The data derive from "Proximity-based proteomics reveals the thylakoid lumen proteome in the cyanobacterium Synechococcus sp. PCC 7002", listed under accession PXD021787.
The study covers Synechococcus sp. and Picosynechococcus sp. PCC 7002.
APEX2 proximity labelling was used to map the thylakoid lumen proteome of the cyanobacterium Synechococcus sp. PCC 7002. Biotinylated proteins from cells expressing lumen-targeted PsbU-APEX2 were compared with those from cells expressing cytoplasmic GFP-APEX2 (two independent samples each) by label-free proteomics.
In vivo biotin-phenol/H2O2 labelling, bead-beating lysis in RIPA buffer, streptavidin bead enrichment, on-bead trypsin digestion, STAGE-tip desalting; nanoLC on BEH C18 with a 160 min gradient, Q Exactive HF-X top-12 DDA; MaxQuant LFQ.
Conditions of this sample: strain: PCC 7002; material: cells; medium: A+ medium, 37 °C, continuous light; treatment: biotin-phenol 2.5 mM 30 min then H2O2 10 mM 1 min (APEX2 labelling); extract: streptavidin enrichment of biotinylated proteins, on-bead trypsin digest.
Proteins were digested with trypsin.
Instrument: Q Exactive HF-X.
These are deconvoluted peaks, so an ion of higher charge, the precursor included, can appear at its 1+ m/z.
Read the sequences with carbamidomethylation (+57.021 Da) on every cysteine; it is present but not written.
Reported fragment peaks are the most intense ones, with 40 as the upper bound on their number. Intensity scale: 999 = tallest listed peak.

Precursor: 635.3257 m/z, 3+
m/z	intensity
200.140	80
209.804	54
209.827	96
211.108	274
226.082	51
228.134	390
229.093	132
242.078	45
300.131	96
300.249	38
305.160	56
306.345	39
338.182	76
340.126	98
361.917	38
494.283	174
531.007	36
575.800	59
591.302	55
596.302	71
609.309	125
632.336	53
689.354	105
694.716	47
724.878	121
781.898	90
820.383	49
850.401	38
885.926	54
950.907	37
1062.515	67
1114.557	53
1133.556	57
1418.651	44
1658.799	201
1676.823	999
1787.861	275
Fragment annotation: y2 +YR (338.182), y3 +R (494.283), y4 +D (609.309), y4++ (305.160), y9++ (575.800), y10++ +I (632.336), y11++ +N (689.354), y12++ +A (724.878), y13++ +N (781.898), y14 +N (1676.823), b2 +VQ (228.134), y4-H2O (591.302), y6-NH3 (820.383), y8-NH3 (1062.515), y9-NH3 (1133.556), y15-NH3 (1787.861), b2-NH3 (211.108), a2 (200.140), int(NN) (229.093), int(NNA) (300.131)
Proposed peptides:
1. VQNNANIAELIDDRYR, probability 99%
Formula: C80H130N26O28
Calculated monoisotopic mass: 1902.9548 Da
Intensity explained: 76%
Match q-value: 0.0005
From protein: DNA-directed RNA polymerase subunit beta' (rpoC2, B1XHW1)
Neutral mass: 1902.955 Da
Order taken from the database: V1-Q2, A8-D12, Y15-R16